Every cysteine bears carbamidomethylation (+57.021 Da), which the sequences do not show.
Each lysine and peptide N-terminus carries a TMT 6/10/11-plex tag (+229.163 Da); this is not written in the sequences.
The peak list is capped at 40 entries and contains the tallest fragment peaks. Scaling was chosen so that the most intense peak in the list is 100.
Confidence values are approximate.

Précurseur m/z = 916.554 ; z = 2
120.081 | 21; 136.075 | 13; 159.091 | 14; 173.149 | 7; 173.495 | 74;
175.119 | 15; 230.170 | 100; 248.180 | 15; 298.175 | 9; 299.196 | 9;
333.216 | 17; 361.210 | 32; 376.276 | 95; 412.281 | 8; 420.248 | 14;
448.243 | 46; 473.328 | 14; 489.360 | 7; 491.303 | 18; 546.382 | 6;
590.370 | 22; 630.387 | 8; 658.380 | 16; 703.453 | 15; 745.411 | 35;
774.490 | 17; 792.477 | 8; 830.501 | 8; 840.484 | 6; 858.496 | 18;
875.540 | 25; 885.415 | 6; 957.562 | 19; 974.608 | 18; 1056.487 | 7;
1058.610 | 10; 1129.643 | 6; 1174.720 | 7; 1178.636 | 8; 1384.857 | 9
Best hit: MSPLSIVTALVDK
Estimated probability: 0.99
PTMs: only the fixed ones | Taxon: Sus scrofa
Peak identities:
230.170	tag ion
298.175	internal-SPL
333.216	a_1
361.210	b_1
376.276	y_1
420.248	a_2
448.243	b_2
491.303	y_2
590.370	y_3
630.387	a_4
658.380	b_4
703.453	y_4
745.411	b_5
774.490	y_5
830.501	a_6
840.484	b_6-H2O
858.496	b_6
875.540	y_6
957.562	b_7
974.608	y_7
1058.610	b_8
1129.643	b_9
1174.720	y_9
1384.857	y_11

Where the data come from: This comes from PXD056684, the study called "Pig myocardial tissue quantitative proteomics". organism=Sus scrofa domesticus. Sample details: strain: Large White; material: myocardial tissue. Protein cleavage by trypsin. Note that the data were acquired on Orbitrap Fusion with HCD fragmentation.